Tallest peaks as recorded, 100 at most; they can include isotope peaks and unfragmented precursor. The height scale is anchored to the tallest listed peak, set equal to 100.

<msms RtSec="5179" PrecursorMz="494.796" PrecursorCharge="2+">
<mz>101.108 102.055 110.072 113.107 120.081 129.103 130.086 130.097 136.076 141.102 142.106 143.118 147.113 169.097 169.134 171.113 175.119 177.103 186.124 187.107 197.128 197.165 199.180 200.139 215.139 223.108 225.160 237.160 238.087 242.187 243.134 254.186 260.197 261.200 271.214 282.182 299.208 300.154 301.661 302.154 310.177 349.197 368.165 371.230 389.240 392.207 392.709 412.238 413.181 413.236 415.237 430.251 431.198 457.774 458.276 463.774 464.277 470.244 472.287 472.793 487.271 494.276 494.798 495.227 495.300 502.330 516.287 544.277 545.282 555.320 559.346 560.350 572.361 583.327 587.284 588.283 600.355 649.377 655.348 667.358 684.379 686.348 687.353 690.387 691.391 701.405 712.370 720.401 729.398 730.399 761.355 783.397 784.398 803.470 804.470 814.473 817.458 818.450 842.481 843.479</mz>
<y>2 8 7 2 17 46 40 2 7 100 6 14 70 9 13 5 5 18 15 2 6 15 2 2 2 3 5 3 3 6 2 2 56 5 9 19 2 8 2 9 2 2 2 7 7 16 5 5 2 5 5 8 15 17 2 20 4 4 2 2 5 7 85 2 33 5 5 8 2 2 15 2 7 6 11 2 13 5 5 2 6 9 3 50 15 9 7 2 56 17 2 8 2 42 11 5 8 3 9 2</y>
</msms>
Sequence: K(+57.02)LMGLEIK
Confidence: medium
Lower-ranked matches: (+57.02)-KLMGLEIK - very low
Fragment matches for the leading candidate: 101.108 [K immonium]; 102.055 [E immonium]; 129.103 [y1-H2O]; 130.086 [y1-NH3]; 143.118 [GL-CO internal]; 147.113 [y1]; 171.113 [GL internal]; 215.139 [LE-CO internal]; 242.187 [y2-H2O]; 243.134 [LE internal]; 260.197 [y2]; 261.200 [y2 M+1]; 271.214 [a2]; 282.182 [b2-NH3]; 299.208 [b2]; 300.154 [GLE internal]; 302.154 [LMG internal]; 371.230 [y3-H2O]; 389.240 [y3]; 412.238 [b3-H2O]; 415.237 [LMGL internal]; 430.251 [b3]; 431.198 [MGLE internal]; 470.244 [b4-NH3]; 487.271 [b4]; 494.798 [p^2]; 495.300 [p^2 M+1]; 559.346 [y5]; 560.350 [y5 M+1]; 572.361 [a5]; 583.327 [b5-NH3]; 600.355 [b5]; 690.387 [y6]; 691.391 [y6 M+1]; 701.405 [a6]; 712.370 [b6-NH3]; 729.398 [b6]; 730.399 [b6 M+1]; 803.470 [y7]; 804.470 [y7 M+1]; 842.481 [b7]; 843.479 [b7 M+1]

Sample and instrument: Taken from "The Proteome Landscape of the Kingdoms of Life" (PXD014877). Conditions of this sample: organism: Gallus gallus; fraction: high-pH fraction 7. The enzyme used for digestion was trypsin. Mass spectrometer: Q Exactive. Fragmentation method: HCD.